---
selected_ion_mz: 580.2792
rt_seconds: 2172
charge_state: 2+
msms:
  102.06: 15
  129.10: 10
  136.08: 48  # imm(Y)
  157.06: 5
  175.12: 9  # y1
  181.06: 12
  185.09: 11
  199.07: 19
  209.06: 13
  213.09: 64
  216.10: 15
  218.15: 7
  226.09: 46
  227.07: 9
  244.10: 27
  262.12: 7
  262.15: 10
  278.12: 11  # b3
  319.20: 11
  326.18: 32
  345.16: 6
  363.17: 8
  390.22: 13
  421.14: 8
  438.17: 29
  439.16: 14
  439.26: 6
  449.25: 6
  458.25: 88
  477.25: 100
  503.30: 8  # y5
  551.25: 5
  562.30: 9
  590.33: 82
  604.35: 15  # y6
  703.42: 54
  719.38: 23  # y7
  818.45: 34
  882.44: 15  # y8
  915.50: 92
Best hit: GGYYDTSGALR [90%]
Calculated mass: 1158.5306 Da | Cleavages seen: 5 of 10 | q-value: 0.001
Further peaks fit a co-eluting peptide: ENPDILSQSR (2+, m/z 579.80): 244.10 -> b2 | 262.15 -> y2 | 390.22 -> y3 | 477.25 -> y4 | 590.33 -> y5 | 703.42 -> y6 | 818.45 -> y7 | 915.50 -> y8

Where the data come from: Recorded for this sample: material: bacterial cells; medium: meat simulation medium; time: exponential growth phase. The protein sample was treated with trypsin for digestion. Mass spectrometer: Q Exactive HF-X. Fragmentation method: HCD.